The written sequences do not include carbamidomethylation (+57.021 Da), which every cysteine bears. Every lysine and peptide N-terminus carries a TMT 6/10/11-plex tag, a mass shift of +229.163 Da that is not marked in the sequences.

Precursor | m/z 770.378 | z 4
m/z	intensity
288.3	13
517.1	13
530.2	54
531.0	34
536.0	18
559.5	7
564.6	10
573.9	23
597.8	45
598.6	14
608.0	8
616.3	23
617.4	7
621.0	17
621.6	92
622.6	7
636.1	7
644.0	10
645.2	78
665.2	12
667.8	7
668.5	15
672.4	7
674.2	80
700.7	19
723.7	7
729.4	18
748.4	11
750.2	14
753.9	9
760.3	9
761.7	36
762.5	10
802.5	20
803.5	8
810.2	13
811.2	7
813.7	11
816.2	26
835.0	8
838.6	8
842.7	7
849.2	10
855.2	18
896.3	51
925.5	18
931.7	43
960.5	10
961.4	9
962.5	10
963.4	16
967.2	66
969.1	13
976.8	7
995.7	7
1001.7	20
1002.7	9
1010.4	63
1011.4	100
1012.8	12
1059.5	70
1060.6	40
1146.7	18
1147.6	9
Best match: MKPPAACAGDM[Oxidation]ADAASPCSVVNDLR - likely; M[Oxidation]KPPAACAGDMADAASPCSVVNDLR - long shot
From protein: Thimet oligopeptidase (THOP1, P52888); Residues: 1-25; Precursor neutral mass: 3077.483 Da
Assigned peaks (best match): 288.3 (y2), 517.1 (y4), 530.2 (y9^2+), 573.9 (y10^2+), 608.0 (b7^2+), 616.3 (y5), 617.4 (y5 13C), 645.2 (y12^2+), 802.5 (y7), 803.5 (y7 13C), 838.6 (b12^2+), 896.3 (b13^2+), 931.7 (b14^2+), 962.5 (y8), 967.2 (b15^2+), 1001.7 (b16-H2O^2+), 1010.4 (b16^2+), 1012.8 (y19^2+), 1059.5 (y9), 1060.6 (y9 13C), 1146.7 (y10), 1147.6 (y10 13C)

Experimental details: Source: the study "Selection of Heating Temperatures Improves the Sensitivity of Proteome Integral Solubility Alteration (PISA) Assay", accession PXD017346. Origin (species): Homo sapiens. Conditions of this sample: material: cell line lysate. Protein cleavage by trypsin. MS instrument: Orbitrap Fusion | fragmentation: CID. Fragment masses are of low resolution, good to about 0.5 m/z.